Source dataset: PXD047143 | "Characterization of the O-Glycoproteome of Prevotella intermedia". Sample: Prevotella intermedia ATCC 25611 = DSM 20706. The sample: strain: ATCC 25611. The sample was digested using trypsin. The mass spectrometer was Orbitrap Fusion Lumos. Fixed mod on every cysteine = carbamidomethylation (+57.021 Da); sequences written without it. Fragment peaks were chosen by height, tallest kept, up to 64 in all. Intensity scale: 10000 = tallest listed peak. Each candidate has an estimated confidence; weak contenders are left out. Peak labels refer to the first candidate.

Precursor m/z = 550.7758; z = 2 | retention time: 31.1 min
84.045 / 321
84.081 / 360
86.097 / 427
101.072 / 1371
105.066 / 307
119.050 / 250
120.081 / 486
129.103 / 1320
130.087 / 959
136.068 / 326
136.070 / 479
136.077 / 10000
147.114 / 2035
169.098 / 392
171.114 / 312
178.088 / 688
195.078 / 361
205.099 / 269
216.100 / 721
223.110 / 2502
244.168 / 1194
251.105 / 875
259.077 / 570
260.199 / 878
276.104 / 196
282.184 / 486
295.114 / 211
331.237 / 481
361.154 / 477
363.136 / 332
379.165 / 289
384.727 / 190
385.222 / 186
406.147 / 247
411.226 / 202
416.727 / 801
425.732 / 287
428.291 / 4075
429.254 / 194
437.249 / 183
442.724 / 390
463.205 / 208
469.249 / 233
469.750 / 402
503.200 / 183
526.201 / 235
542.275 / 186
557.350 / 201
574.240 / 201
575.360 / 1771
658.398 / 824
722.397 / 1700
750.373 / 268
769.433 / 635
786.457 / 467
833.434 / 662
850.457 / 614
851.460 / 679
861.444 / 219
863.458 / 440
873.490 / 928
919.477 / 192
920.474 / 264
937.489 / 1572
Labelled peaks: 84.045 imm Q-17 | 84.081 imm K-17 | 86.097 imm L/I | 101.072 imm Q | 120.081 imm F | 129.103 y1-18 | 130.087 y1-17 | 136.077 imm Y | 147.114 y1 | 169.098 internal PA | 216.100 internal SQ | 223.110 a2 | 251.105 b2 | 260.199 y2 | 276.104 internal QM[+15.9949] | 282.184 internal PAL | 295.114 internal M[+15.9949]F | 331.237 y3 | 361.154 b3-18 | 363.136 internal SQM[+15.9949] | 379.165 b3 | 425.732 y7^2 | 428.291 y4 | 429.254 internal FPAL | 437.249 y8-64^2 | 463.205 internal M[+15.9949]FPA | 469.249 y8^2 | 526.201 b4 | 575.360 y5 | 658.398 y6-64 | 722.397 y6 | 786.457 y7-64 | 833.434 y7-17 | 850.457 y7 | 873.490 y8-64 | 919.477 y8-18 | 937.489 y8
Proposed peptide: YSQM[+15.9949]FPALK
Probability: 0.99
Backbone bonds with an ion: 8 of 8 | Order taken from the database: none